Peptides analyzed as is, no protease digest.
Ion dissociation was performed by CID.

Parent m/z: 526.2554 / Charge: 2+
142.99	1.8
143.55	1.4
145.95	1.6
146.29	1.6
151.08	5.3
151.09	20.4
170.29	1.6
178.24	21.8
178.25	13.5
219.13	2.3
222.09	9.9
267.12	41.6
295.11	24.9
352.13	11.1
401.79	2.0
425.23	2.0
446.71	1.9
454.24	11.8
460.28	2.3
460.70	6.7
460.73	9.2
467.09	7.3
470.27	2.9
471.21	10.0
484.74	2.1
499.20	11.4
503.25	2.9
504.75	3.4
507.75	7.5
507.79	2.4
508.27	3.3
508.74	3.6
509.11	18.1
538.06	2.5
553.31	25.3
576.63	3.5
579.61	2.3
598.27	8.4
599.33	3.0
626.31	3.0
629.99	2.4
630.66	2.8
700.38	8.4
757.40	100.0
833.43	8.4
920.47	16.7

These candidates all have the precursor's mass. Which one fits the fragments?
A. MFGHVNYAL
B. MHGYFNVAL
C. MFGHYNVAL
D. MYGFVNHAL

D. Matched fragment ions of the b and y series: 3 for A, 3 for B, 3 for C and 11 for D.

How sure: very high, 99%
Identified fragments: {"454.24": "y4+", "553.31": "y5+", "700.38": "y6+", "757.40": "y7+", "920.47": "y8+", "460.73": "y8++", "295.11": "b2+", "352.13": "b3+", "499.20": "b4+", "598.27": "b5+", "460.70": "b8++", "267.12": "a2+", "471.21": "a4+"}